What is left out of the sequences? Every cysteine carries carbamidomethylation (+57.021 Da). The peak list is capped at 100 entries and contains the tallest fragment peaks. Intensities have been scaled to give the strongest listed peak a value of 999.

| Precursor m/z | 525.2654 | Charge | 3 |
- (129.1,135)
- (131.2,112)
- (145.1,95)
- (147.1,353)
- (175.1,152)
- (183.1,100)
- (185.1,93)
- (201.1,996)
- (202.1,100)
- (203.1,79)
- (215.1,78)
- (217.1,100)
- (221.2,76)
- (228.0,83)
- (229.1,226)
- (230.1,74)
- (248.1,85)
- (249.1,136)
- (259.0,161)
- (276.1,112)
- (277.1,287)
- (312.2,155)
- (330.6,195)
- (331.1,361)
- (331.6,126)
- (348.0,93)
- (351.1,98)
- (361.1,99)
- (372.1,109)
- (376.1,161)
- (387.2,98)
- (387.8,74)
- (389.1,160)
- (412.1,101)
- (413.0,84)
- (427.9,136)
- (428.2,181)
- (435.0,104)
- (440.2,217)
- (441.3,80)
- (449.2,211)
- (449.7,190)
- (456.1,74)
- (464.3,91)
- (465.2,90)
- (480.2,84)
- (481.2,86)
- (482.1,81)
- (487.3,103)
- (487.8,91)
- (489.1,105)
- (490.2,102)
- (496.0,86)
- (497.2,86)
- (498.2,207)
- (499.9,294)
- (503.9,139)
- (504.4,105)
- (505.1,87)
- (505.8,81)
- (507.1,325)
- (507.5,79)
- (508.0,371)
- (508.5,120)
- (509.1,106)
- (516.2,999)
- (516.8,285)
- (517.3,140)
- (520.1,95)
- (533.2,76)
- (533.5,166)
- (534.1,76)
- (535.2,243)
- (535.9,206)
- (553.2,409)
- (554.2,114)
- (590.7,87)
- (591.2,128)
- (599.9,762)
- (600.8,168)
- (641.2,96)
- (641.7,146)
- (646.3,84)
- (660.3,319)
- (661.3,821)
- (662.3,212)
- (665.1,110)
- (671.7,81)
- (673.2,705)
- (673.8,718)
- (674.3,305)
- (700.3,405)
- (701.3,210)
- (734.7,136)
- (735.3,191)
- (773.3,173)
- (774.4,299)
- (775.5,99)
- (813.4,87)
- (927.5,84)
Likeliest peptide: DLM(ox)EAANIFLQHR (prob. 99%)
Modified residues: oxidation on M3; Chemical formula: C68H108N20O21S; Calculated monoisotopic mass: 1572.7719 Da; Error: +1.6 ppm; Cleavages seen: 9 of 12; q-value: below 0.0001; Protein match: Midasin (Mdn1, A2ANY6); Location: 147-159; Species: Mus musculus; Residues whose order the peaks leave open: D1-L2, E4-A5, I8-F9
Peak annotations:
m/z 175.1: y1
m/z 312.2: y2
m/z 440.2: y3
m/z 553.2: y4
m/z 813.4: y6
m/z 927.5: y7
m/z 464.3: y7^2+
m/z 499.9: y8^2+
m/z 599.9: y10^2+
m/z 673.8: y11^2+
m/z 229.1: b2
m/z 376.1: b3
m/z 201.1: a2
m/z 348.0: a3
m/z 535.2: y9^2+ or y4-18
m/z 700.3: y5 or b12^2+
m/z 441.3: y3 iso1
m/z 554.2: y4 iso1

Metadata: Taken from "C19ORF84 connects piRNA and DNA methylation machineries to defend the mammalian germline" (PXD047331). Sample source (organism): Mus musculus. Proteolysis was carried out with trypsin. Which instrument and fragmentation? Orbitrap Fusion Lumos and HCD. Fragment m/z values are accurate only to about 0.5.